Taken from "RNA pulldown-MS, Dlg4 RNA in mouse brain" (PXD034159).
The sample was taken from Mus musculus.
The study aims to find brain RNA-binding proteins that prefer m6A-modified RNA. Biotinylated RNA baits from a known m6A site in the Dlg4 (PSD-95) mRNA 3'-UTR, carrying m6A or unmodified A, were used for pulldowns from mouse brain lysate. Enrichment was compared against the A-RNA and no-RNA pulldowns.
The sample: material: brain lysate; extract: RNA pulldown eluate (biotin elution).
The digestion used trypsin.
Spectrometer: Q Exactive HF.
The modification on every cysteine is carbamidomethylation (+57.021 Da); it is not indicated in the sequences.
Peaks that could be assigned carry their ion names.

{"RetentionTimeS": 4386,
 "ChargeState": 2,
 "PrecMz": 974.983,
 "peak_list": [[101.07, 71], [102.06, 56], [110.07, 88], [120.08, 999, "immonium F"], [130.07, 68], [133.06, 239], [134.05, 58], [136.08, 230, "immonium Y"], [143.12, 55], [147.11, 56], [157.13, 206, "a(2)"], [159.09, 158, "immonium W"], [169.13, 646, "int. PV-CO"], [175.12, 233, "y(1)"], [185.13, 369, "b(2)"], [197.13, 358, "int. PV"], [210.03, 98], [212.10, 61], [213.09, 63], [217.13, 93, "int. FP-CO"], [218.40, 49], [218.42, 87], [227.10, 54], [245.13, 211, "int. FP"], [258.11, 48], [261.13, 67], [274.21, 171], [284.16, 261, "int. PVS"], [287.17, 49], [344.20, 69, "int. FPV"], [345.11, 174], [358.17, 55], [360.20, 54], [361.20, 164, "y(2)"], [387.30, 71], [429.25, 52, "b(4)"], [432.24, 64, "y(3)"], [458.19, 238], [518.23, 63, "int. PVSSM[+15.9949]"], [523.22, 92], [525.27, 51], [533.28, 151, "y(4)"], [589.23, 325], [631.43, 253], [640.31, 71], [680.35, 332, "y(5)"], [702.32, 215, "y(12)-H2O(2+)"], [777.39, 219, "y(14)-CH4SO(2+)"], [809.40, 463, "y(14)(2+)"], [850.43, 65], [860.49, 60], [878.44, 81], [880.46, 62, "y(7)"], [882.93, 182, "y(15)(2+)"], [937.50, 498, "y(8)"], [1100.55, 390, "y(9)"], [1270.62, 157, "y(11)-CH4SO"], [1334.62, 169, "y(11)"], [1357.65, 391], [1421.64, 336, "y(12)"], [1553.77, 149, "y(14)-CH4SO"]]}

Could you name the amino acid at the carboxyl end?
Arginine (R)

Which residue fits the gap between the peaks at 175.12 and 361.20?
Gap: 186.08 | Match: tryptophan (W) | Residue mass: 186.08

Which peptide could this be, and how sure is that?
LAFPVSSM[+15.9949]YGSIFTAWR
Confidence: 0.99

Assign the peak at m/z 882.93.
The peak at m/z 882.93 comes from y(15)(2+), that is, the last 15 residues (FPVSSMYGSIFTAWR), charge 2+.